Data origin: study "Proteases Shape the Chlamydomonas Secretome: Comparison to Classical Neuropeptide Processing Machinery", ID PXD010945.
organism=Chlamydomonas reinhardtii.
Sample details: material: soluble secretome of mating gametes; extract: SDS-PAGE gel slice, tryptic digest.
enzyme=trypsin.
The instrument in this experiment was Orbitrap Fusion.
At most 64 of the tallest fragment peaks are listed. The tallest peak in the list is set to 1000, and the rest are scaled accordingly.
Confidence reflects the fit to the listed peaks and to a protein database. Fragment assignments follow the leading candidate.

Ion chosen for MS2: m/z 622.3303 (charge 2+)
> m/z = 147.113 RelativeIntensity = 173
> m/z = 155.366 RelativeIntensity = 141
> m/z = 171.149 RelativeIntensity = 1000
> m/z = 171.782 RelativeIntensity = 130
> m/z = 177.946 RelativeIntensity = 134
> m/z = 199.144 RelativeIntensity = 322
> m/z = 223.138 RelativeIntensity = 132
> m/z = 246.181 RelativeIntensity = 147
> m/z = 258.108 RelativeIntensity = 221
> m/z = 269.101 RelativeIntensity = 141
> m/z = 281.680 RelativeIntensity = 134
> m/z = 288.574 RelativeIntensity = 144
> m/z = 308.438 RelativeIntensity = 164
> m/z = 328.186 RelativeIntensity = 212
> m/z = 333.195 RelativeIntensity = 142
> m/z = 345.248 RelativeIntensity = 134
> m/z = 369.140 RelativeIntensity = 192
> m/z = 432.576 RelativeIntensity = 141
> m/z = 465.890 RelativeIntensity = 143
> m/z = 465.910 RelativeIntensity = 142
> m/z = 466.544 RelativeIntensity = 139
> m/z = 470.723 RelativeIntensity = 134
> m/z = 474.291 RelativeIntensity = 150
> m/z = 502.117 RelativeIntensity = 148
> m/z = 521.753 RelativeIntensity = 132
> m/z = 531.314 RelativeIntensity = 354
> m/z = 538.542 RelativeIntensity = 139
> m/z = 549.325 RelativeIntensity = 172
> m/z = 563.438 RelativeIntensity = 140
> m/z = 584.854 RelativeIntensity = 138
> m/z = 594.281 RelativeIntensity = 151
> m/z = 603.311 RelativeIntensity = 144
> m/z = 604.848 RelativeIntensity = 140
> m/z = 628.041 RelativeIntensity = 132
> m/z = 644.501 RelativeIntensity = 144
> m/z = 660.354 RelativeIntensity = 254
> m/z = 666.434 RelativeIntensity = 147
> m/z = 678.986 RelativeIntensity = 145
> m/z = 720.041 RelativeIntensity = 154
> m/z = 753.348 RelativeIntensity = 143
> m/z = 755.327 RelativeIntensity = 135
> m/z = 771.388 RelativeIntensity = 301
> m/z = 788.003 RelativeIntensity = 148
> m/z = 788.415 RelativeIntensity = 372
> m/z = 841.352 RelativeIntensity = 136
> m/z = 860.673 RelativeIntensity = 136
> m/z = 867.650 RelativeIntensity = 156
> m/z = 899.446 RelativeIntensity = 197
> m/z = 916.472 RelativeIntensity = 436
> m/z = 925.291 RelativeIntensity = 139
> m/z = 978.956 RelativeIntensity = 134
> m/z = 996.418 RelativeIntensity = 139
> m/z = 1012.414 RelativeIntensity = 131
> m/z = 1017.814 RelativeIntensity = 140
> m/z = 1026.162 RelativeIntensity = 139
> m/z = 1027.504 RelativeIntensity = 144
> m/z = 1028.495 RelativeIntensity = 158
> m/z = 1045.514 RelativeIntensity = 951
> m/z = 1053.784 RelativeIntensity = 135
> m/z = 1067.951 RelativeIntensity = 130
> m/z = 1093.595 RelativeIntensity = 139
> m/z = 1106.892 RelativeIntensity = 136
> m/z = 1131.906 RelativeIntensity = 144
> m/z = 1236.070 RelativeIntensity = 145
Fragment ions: 147.113 y1 | 246.181 y2 | 345.248 y3 | 474.291 y4 | 531.314 y5 | 660.354 y6 | 788.415 y7 | 916.472 y8 | 1045.514 y9 | 199.144 b2 | 328.186 b3 | 771.388 y7-NH3 | 899.446 y8-NH3 | 1027.504 y9-H2O | 1028.495 y9-NH3 | 171.149 a2 | 258.108 internal EQ
Assignment: VVEQQEGEVVK
Estimated probability: 0.99
Molecular formula: C53H90N14O20; Calculated monoisotopic mass: 1242.6456 Da; Intensity explained: 45%; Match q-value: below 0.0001; From protein: Uncharacterized protein (CHLRE_09g409350v5, A0A2K3DFI2); Location: 343-353; Organism: Chlamydomonas reinhardtii; Precursor neutral mass: 1242.646 Da